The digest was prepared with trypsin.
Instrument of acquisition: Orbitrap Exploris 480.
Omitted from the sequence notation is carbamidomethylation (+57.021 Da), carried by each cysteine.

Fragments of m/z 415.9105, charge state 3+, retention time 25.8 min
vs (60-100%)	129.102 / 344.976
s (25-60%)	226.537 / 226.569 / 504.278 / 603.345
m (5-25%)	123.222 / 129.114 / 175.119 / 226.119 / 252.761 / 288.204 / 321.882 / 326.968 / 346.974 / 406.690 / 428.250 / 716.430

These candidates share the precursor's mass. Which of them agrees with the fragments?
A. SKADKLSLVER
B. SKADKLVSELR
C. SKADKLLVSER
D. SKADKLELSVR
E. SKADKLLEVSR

Option B. Matched b and y fragment ions: 3 for A, 5 for B, 3 for C, 3 for D and 3 for E.

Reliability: confident
Peak assignments: 504.278 [y4] | 603.345 [y5] | 716.430 [y6] | 288.204 [y2] | 129.114 [Imm-R] | 175.119 [y1] | 428.250 [int. ADKL]